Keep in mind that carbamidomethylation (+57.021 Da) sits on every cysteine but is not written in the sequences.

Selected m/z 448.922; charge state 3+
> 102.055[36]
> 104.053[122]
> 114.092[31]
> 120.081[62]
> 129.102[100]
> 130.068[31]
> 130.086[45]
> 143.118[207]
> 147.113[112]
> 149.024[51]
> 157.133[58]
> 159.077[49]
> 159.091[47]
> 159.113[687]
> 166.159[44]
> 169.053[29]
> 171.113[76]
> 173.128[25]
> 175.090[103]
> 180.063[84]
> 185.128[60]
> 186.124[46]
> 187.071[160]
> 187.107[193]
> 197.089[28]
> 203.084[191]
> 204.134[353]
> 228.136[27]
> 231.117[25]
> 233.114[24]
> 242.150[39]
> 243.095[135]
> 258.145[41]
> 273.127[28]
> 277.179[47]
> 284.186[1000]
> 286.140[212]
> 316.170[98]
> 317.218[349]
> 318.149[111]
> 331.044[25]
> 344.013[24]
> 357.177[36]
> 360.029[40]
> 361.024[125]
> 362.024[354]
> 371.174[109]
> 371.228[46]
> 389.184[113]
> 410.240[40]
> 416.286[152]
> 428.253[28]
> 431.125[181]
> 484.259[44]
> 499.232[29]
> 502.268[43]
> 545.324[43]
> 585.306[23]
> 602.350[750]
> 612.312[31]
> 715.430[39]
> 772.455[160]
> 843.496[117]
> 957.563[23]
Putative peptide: SVMALAGIGEVLGK, 0.99
Mods: none
Explained intensity: 66%
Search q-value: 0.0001
Protein match: Barrier-to-autointegration factor (banf1, Q6P026)
Position in protein: 20-33
Species: Danio rerio
Order taken from the database: S1-V2
Assignments: 102.055 immonium E | 104.053 immonium M | 129.102 y1-H2O | 130.086 y1-NH3 | 143.118 int(GI-CO) | 147.113 y1 | 157.133 int(AL-CO) | 159.077 int(GE-CO) | 159.113 y3++ | 171.113 int(GI) | 175.090 int(MA-CO) | 185.128 int(AL) | 186.124 y2-H2O | 187.071 int(GE) | 187.107 b2 | 203.084 int(MA) | 204.134 y2 | 228.136 int(GIG) | 231.117 int(VM) | 242.150 int(LAG) | 286.140 int(GEV) | 316.170 int(MAL) | 317.218 y3 | 318.149 b3 | 357.177 int(GIGE) | 371.174 b4-H2O | 389.184 b4 | 416.286 y4 | 484.259 b5-H2O | 502.268 b5 | 545.324 y5 | 602.350 y6 | 612.312 b7-H2O | 715.430 y7 | 772.455 y8 | 843.496 y9

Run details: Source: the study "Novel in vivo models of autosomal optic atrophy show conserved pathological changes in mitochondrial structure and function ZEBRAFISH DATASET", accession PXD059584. The sample is from Danio rerio. Sample details: material: larval heads. Digestion protease: trypsin. Spectra were acquired on Q Exactive. Charge deconvolution was applied to those fragments whose charge was readable.